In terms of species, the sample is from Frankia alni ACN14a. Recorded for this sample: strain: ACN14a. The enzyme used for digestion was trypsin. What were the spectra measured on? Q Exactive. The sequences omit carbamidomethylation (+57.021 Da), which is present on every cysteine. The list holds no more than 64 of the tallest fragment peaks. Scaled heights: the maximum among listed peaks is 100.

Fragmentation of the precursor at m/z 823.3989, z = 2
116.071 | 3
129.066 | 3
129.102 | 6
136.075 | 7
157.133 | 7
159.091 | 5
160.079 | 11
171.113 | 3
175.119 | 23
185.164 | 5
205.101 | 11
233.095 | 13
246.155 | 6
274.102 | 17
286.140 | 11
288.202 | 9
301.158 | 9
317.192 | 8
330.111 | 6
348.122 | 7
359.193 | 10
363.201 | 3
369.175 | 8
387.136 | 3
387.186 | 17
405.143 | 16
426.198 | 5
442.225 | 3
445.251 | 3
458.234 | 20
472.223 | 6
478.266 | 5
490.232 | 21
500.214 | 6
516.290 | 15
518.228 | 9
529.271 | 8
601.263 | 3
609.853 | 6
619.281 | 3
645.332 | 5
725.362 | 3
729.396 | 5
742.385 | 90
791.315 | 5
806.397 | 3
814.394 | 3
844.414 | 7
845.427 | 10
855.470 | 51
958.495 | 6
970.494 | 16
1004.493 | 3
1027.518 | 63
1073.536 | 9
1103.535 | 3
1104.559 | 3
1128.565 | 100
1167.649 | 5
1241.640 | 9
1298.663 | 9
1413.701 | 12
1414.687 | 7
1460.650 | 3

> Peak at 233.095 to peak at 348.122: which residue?
The match is aspartate (D): gap 115.027, residue mass 115.027.

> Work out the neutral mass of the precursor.
1644.783 Da, where the mass equals 2 times (m/z − 1.00728).

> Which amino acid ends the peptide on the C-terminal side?
Residue: arginine (R).

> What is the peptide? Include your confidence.
MTDGLTGDLPEAQAAR (confidence 0.99)

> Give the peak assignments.
171.11 -> internal GL | 175.12 -> y1+ | 205.10 -> a2+ | 233.10 -> b2+ | 246.16 -> y2+ | 274.10 -> internal TDG | 286.14 -> internal DGL | 317.19 -> y3+ | 330.11 -> b3-H2O+ | 348.12 -> b3+ | 387.14 -> b4-H2O+ | 387.19 -> internal TDGL | 405.14 -> b4+ | 426.20 -> internal PEAQ | 445.25 -> y4+ | 490.23 -> a5+ | 500.21 -> b5-H2O+ | 516.29 -> y5+ | 518.23 -> b5+ | 601.26 -> b6-H2O+ | 619.28 -> b6+ | 645.33 -> y6+ | 725.36 -> y7-NH3+ | 742.39 -> y7+ | 791.32 -> b8+ | 814.39 -> precursor-H2O++ | 855.47 -> y8+ | 970.49 -> y9+ | 1027.52 -> y10+ | 1128.57 -> y11+ | 1241.64 -> y12+ | 1298.66 -> y13+ | 1413.70 -> y14+

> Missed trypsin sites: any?
None present.

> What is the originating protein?
Oxidoreductase (FRAAL3794, Q0RJ75), residues 207 to 222.

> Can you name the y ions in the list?
y1, y2, y3, y4, y5, y6, y7, y8, y9, y10, y11, y12, y13 and y14.

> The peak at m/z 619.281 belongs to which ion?
What appears at m/z 619.281 is b6+, namely the first 6 residues (MTDGLT), charge 1+.